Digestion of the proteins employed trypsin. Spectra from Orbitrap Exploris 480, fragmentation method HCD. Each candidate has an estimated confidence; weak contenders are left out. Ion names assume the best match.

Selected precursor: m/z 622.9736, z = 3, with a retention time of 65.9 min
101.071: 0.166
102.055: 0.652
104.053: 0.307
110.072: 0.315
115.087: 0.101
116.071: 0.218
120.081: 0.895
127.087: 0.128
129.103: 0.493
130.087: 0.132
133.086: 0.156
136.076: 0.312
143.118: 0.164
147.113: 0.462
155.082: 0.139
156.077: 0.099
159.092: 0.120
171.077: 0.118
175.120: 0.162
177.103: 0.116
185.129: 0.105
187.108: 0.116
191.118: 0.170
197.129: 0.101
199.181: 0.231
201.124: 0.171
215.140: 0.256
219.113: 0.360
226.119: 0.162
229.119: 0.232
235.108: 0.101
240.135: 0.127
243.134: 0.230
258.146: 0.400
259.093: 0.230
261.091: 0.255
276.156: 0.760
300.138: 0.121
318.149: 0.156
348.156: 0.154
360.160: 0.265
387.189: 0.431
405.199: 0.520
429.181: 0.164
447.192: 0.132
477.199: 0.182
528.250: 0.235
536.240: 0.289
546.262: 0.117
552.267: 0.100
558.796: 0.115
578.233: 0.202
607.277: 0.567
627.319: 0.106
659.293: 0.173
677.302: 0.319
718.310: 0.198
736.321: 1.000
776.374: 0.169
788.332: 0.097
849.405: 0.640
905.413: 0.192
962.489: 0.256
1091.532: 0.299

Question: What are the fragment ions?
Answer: 147.113 = y1 +K | 276.156 = y2 +E | 405.199 = y3 +E | 536.240 = y4 +M | 607.277 = y5 +A | 736.321 = y6 +E | 849.405 = y7 +I | 962.489 = y8 +L | 1091.532 = y9 +E | 318.149 = b3 +MSV | 578.233 = b5 +ME | 677.302 = b6 +V | 776.374 = b7 +V | 905.413 = b8 +E | 129.103 = y1-H2O | 130.087 = y1-NH3 | 258.146 = y2-H2O | 387.189 = y3-H2O | 718.310 = y6-H2O | 300.138 = b3-H2O | 659.293 = b6-H2O | 187.108 = int SV | 201.124 = int EV-CO | 215.140 = int EL-CO | 229.119 = int EV | 243.134 = int EL | 259.093 = int EE | 261.091 = int ME | 360.160 = int VME | 447.192 = int SVME | 102.055 = imm E | 104.053 = imm M

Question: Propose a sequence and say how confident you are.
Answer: MSVMEVVELIEAMEEK
Posterior probability: 0.99

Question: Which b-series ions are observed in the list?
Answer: b3, b5, b6, b7 and b8.